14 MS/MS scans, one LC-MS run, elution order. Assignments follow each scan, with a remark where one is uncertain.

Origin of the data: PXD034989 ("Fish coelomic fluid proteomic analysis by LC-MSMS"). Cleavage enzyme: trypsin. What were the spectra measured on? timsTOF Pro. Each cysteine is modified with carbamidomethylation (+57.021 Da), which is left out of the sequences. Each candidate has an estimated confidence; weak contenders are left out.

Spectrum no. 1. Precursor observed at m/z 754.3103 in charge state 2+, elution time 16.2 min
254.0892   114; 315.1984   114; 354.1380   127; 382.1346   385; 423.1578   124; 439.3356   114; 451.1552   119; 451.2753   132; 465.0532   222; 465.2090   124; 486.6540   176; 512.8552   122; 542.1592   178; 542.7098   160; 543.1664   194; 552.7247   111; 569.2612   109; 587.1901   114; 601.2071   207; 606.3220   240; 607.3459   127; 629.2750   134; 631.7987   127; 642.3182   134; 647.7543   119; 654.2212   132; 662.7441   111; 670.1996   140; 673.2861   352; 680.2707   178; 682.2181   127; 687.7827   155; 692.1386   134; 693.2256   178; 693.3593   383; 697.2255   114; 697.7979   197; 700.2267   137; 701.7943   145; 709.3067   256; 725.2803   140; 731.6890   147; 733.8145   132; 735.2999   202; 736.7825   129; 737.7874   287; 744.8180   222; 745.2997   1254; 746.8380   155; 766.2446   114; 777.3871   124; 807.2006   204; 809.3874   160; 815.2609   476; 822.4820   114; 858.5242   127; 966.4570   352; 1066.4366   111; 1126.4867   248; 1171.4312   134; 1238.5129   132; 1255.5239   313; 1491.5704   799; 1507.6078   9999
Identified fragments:
mz,ion
354.1380,a3
382.1346,b3
542.1592,b4
542.7098,b10-18^2+
606.3220,y5
682.2181,b6-18
687.7827,y12-18^2+
693.3593,y6
700.2267,b6
745.2997,p-18^2+
815.2609,b7
966.4570,y9
1126.4867,y10
1238.5129,y11-17
1255.5239,y11
1507.6078,p
Possible identities: {"DHECSADSSLCVK": "very strong"}

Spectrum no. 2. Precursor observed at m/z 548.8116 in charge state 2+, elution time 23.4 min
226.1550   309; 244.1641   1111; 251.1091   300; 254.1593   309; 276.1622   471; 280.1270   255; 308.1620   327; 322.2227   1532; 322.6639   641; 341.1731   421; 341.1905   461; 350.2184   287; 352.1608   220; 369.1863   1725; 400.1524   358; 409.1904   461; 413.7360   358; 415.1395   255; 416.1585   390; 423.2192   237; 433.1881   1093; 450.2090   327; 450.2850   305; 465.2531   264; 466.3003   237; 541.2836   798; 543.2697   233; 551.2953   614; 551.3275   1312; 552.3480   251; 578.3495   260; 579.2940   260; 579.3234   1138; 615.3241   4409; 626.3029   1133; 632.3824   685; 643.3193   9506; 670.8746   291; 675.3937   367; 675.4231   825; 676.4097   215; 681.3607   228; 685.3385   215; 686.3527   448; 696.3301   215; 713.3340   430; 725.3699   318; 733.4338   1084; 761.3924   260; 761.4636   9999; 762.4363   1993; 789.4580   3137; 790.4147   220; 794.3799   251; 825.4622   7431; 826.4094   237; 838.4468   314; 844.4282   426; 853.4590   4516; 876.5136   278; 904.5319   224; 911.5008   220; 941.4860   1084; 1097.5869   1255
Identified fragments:
mz,ion
226.1550,y2-18
244.1641,y2
369.1863,b3-64
416.1585,b3-17
433.1881,b3
579.3234,b5-64
615.3241,a5
626.3029,b5-17
643.3193,b5
789.4580,b7-64
825.4622,a7
853.4590,b7
Possible identities: {"M(ox)ERPIPIPK": "strong"}

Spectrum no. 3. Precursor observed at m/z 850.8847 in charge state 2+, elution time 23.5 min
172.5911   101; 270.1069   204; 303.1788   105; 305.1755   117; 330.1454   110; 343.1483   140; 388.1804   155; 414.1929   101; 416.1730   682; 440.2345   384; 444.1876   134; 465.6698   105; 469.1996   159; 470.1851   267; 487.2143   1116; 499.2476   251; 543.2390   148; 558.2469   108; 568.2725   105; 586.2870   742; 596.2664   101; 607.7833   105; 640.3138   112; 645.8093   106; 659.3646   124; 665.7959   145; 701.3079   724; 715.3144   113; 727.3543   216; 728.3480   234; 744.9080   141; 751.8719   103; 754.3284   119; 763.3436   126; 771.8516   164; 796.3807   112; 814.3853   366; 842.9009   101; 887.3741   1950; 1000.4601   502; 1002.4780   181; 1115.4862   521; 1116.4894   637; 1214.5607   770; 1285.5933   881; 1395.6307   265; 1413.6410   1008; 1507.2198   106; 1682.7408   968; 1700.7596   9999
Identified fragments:
mz,ion
270.1069,b3-18
303.1788,y2
388.1804,a4
416.1730,b4
440.2345,y3
444.1876,y7^2+
469.1996,b5-18
470.1851,b5-17
487.2143,b5
558.2469,y9^2+
568.2725,b6-18
586.2870,b6
607.7833,y10^2+
640.3138,y5
701.3079,b7
727.3543,y6
763.3436,y13-17^2+
771.8516,y13^2+
796.3807,b8-18
814.3853,b8
887.3741,y7
1000.4601,y8
1115.4862,y9
1116.4894,y9 13C
1214.5607,y10
1285.5933,y11
1395.6307,y12-18
1413.6410,y12
1700.7596,p
Possible identities: {"SAEQAVDICSEAHQR": "very strong"}

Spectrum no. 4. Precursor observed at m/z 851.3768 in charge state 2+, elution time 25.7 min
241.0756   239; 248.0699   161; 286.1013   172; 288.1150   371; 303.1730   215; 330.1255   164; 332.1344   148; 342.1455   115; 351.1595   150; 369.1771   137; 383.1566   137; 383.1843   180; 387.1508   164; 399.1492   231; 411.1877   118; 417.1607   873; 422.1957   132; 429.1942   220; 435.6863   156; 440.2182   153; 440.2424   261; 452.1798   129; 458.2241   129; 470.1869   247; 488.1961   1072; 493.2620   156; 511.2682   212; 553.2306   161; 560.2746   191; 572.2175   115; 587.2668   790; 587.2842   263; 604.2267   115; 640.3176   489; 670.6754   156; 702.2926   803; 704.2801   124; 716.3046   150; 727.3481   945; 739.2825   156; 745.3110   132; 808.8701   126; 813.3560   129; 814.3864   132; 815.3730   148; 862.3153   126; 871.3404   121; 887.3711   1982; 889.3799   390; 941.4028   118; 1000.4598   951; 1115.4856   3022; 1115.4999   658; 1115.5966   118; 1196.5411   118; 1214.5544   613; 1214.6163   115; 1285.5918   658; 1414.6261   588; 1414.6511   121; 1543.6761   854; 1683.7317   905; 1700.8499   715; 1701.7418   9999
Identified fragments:
mz,ion
248.0699,internal CS
288.1150,b3
303.1730,y2
399.1492,b4-18
417.1607,b4
429.1942,internal EEAV
435.6863,y7-17^2+
440.2424,y3
470.1869,b5-18
488.1961,b5
493.2620,y4-18
511.2682,y4
587.2668,b6
640.3176,y5
702.2926,b7
727.3481,y6
815.3730,b8
887.3711,y7
1000.4598,y8
1115.4856,y9
1196.5411,y10-18
1214.5544,y10
1285.5918,y11
1414.6261,y12
1543.6761,y13
1701.7418,p
Possible identities: {"SAEEAVDICSEAHQR": "very strong"}

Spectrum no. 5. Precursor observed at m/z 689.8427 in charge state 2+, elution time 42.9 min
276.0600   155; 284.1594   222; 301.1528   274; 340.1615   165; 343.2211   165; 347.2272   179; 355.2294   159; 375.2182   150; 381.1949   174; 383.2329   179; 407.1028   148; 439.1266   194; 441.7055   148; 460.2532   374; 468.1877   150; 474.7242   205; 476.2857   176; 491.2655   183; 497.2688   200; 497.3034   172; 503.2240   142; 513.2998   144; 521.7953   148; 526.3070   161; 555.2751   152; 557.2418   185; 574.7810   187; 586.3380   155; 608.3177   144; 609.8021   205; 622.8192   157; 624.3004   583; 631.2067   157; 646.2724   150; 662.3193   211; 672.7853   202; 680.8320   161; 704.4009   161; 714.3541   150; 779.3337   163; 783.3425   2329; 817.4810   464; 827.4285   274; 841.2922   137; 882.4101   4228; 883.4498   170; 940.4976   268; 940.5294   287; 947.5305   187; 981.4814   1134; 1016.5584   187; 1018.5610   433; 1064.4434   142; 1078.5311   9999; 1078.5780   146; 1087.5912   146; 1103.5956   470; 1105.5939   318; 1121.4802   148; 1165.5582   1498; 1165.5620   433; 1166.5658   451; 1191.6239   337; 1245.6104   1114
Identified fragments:
mz,ion
284.1594,internal SPV
301.1528,b4
441.7055,y7^2+
460.2532,y4
497.2688,b6
574.7810,y10-17^2+
609.8021,y11-18^2+
680.8320,p-18^2+
783.3425,y6
882.4101,y7
981.4814,y8
1078.5311,y9
1165.5620,y10
1166.5658,y10 13C
Possible identities: {"AAASPVVCYVADR": "very strong"}

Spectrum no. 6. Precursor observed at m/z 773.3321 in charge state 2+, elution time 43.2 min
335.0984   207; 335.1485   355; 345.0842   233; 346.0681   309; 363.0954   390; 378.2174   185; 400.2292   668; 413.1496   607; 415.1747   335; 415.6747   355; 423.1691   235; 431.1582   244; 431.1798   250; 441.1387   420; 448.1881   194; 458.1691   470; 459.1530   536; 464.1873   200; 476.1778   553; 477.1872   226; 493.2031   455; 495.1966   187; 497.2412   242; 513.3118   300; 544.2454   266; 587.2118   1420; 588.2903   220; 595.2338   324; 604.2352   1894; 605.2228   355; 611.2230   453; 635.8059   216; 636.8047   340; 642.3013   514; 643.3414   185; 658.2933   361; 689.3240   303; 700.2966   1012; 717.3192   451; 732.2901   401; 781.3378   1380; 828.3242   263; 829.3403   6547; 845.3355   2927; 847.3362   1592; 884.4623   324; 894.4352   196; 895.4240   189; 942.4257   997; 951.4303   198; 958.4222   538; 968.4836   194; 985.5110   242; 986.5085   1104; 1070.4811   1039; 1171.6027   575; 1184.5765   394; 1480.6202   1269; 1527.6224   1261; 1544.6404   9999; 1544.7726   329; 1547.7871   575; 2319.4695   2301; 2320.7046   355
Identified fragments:
mz,ion
335.0984,a3
335.1485,y2
345.0842,b3-18
363.0954,b3
415.1747,y6^2+
415.6747,y6^2+ 13C
458.1691,b4-18
464.1873,y3
476.1778,b4
495.1966,internal PHME
587.2118,b5-17
595.2338,y4
604.2352,b5
635.8059,y10^2+
689.3240,a6
700.2966,b6-17
717.3192,b6
732.2901,y5
829.3403,y6
942.4257,y7
951.4303,b8
1070.4811,y8
Possible identities: {"CDSLQIPHMECR": "very strong"}

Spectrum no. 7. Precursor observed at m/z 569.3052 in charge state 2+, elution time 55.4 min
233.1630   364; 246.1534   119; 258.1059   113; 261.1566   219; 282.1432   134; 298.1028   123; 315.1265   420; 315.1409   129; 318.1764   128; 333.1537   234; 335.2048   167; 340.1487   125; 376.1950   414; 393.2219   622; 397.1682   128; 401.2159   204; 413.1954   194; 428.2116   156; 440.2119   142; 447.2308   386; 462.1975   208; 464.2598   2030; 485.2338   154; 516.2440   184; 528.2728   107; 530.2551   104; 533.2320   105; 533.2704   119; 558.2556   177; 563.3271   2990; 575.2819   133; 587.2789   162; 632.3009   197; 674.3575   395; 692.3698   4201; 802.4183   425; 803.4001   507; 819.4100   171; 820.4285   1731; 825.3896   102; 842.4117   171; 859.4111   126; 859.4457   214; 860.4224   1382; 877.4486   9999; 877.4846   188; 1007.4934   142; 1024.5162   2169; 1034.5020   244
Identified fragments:
mz,ion
233.1630,a2
246.1534,y2
258.1059,internal QE
261.1566,b2
315.1265,internal GQE
318.1764,b3
333.1537,internal FGQ
376.1950,y3-17
393.2219,y3
428.2116,internal QEVA
447.2308,y4-17
462.1975,internal FGQE
464.2598,y4
558.2556,b5-17
563.3271,y5
575.2819,b5
692.3698,y6
802.4183,y7-18
803.4001,y7-17
820.4285,y7
859.4457,y8-18
860.4224,y8-17
877.4486,y8
1007.4934,y9-17
1024.5162,y9
Possible identities: {"LFGQEVAFAR": "very strong"}

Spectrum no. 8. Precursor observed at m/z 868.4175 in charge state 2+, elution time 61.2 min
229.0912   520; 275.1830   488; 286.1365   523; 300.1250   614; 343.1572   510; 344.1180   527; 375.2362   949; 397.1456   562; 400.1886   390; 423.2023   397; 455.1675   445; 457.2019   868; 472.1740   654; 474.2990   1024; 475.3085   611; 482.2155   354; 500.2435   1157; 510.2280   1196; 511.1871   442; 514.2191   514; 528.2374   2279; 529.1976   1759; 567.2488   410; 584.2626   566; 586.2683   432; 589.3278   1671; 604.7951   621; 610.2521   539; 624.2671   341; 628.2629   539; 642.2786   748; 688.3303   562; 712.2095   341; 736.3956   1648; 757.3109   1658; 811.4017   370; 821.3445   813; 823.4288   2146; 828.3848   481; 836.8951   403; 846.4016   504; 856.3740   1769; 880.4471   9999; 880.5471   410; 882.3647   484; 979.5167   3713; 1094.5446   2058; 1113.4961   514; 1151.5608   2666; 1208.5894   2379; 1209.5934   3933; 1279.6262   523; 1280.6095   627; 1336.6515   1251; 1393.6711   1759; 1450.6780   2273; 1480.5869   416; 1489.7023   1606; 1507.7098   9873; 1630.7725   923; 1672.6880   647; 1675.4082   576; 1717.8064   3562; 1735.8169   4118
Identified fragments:
mz,ion
229.0912,internal GGGG
286.1365,b3
343.1572,b4
375.2362,y3
400.1886,b5
457.2019,b6
474.2990,y4
500.2435,a7
510.2280,b7-18
528.2374,b7
567.2488,b8-18
589.3278,y5
604.7951,y12^2+
624.2671,b9-18
642.2786,b9
688.3303,y15-18^2+
736.3956,y6
757.3109,b10
823.4288,y7
828.3848,a11
856.3740,b11
880.4471,y8
979.5167,y9
1094.5446,y10
1151.5608,y11
1208.5894,y12
1279.6262,y13
1336.6515,y14
1393.6711,y15
1450.6780,y16
1489.7023,y17-18
1507.7098,y17
1735.8169,p
Possible identities: {"DIGGGGAGGDVGSFDVTVR": "very strong"}

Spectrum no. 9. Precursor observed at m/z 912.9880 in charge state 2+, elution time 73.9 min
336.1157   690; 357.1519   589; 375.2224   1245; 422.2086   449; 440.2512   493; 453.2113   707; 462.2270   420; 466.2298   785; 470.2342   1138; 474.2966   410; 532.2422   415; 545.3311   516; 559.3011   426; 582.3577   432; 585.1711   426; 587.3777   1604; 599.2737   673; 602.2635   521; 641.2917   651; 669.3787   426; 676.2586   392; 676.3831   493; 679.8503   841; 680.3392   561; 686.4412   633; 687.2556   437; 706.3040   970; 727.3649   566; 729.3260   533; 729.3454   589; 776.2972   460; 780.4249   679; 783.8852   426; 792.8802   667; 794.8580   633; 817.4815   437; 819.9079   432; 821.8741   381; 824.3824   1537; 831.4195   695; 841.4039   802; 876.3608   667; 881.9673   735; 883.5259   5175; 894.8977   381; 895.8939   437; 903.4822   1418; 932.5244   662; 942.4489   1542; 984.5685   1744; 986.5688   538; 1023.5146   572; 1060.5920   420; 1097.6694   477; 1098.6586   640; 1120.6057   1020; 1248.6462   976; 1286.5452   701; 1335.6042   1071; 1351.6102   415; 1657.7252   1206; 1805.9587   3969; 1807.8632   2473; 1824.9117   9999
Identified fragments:
mz,ion
357.1519,b3
440.2512,internal PGALT
453.2113,b4-17
470.2342,b4
545.3311,y5
599.2737,b5
669.3787,y13-18^2+
824.3824,b7-17
841.4039,b7
883.5259,y9
942.4489,b8
984.5685,y10
1097.6694,y11
Possible identities: {"NNQLEELTPGALTSLPK": "strong"}
Probable co-eluting peptide: YDGLQESTNMVIVDIK/2 at m/z 912.95, with b3 336.1157, y3 375.2224, y5 587.3777, y6 686.4412, b6 706.3040, y7 817.4815, y11 1248.6462, b12 1351.6102

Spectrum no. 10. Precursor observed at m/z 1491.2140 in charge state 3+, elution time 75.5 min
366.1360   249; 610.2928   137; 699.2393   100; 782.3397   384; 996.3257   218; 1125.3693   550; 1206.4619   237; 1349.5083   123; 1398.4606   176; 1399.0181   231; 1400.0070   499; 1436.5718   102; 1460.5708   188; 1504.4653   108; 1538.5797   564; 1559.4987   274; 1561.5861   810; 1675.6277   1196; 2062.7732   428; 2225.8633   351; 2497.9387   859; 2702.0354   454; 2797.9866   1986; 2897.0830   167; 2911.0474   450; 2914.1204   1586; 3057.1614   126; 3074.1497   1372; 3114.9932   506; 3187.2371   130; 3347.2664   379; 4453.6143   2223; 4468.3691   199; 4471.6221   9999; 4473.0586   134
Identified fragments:
mz,ion
610.2928,y5
782.3397,y7
996.3257,b8
1125.3693,b9
1349.5083,y11
1398.4606,b11
1561.5861,y13
1675.6277,y14
2062.7732,y17
2225.8633,y18
2497.9387,y21
2702.0354,y23
2897.0830,y25-17
2911.0474,b24
2914.1204,y25
3057.1614,y26-17
3074.1497,y26
3187.2371,y27
3347.2664,y28
4471.6221,p
Possible identities: {"CVDEDDDFECICPDGFSGQYCQVNPDDCYEGDGQSYR": "strong"}

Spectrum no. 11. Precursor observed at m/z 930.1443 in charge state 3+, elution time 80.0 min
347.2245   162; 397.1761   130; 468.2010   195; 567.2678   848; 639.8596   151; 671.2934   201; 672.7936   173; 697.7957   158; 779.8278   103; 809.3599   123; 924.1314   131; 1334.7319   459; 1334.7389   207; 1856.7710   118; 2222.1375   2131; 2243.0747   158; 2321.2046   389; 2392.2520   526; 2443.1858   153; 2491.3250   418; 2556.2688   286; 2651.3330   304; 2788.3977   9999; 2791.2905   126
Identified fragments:
mz,ion
347.2245,y3
468.2010,b4
567.2678,b5
671.2934,b12^2+
924.1314,p-18^3+
1334.7389,y13
2222.1375,y21
2243.0747,b21
2321.2046,y22
2392.2520,y23
2491.3250,y24
2651.3330,y25
2788.3977,p
Possible identities: {"HCVAVPTCSSELLGPIHEIAAQAISK": "strong"}

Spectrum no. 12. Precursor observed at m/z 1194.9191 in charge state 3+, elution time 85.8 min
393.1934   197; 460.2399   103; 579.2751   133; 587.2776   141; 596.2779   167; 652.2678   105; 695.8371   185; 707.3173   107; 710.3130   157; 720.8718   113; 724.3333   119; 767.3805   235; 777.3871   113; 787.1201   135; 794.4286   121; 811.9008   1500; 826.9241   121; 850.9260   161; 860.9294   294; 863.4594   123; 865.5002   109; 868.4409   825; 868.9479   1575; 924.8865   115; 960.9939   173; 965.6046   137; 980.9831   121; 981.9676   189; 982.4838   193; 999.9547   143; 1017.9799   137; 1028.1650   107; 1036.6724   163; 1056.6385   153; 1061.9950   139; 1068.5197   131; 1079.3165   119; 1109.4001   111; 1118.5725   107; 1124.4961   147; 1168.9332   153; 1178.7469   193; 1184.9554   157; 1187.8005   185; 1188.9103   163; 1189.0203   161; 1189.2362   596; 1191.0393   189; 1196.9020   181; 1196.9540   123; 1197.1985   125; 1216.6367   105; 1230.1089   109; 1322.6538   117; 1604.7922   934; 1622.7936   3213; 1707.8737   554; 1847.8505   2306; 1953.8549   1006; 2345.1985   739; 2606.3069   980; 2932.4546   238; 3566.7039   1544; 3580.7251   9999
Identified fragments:
mz,ion
393.1934,y3
596.2779,b11-18^2+
652.2678,y6
710.3130,b6
724.3333,y13-18^2+
767.3805,b14-18^2+
811.9008,b15^2+
868.4409,b16^2+
868.9479,b16^2+ 13C
980.9831,y18^2+
1124.4961,y10
1188.9103,p-18^3+
1189.2362,p-17^3+
1230.1089,b23^2+
1322.6538,b12
1604.7922,b15-18
1622.7936,b15
1847.8505,y17
2345.1985,b22
2606.3069,b24
Possible identities: {"NHLESEPISTTITQAIPSPTNLNFPEVGSDSMR": "strong"}

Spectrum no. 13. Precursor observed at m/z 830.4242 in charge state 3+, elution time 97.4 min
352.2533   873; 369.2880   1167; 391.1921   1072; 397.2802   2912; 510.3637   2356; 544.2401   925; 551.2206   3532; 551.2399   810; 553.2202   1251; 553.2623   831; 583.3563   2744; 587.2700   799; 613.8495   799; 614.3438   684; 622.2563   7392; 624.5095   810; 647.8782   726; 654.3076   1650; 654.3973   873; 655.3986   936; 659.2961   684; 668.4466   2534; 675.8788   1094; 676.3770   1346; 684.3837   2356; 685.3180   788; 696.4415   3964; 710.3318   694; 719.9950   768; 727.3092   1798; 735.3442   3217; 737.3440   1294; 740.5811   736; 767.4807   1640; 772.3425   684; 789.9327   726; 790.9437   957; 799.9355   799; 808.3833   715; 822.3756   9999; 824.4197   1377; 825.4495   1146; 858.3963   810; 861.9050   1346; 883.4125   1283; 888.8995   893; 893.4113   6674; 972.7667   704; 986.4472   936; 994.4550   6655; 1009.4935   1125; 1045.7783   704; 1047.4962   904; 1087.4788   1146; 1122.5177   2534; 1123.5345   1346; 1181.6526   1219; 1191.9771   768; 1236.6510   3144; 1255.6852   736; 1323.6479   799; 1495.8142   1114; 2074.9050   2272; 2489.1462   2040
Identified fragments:
mz,ion
369.2880,a4
391.1921,y3
397.2802,b4
510.3637,b5
551.2206,y4
622.2563,y5
668.4466,a6
696.4415,b6
735.3442,y6
767.4807,b7
822.3756,y7
824.4197,p-18^3+
861.9050,y16^2+
888.8995,y17-17^2+
893.4113,y8
994.4550,y9
1122.5177,y10
1123.5345,y21-17^2+
1236.6510,b12-18
1495.8142,b14
Possible identities: {"ILGLLWAAEEASLQTASLACSER": "very strong"}

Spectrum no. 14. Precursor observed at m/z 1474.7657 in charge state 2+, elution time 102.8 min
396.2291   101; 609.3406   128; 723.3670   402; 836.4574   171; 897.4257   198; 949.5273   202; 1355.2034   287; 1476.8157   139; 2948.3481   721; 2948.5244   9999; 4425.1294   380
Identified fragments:
mz,ion
723.3670,y6
836.4574,y7
897.4257,b10-17
949.5273,y8
2948.5244,p
Possible identities: {"QIDAGSGSVVGVNNLNEVFVLIDNVFTK": "weak"}